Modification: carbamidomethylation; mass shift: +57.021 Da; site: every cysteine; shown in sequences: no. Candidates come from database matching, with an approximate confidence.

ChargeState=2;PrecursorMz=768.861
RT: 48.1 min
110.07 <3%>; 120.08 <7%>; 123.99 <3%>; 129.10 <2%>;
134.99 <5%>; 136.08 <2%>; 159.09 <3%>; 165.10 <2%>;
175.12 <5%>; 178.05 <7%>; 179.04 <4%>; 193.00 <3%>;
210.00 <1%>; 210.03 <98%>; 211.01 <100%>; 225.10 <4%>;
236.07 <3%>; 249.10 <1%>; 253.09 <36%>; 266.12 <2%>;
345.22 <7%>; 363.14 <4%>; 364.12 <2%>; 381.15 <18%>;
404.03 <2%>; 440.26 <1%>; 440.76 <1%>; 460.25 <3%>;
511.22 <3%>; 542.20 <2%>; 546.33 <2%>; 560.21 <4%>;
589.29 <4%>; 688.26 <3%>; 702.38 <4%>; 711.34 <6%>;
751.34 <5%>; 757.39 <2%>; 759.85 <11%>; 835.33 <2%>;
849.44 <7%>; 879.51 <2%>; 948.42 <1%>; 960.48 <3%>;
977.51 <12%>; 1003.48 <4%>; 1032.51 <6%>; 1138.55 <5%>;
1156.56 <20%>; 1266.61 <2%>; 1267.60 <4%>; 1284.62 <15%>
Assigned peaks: no assignments
Best hit: no reliable match
Observed mass: 1535.707 Da

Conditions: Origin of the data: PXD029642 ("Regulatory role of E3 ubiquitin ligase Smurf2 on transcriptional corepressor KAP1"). Species sampled: Homo sapiens. Experimental condition: strain: HEK293T; material: cells; genotype: FLAG-KAP1 overexpression. Protease for the digest: trypsin. Peptides were fragmented with HCD and the spectra were recorded on Q Exactive.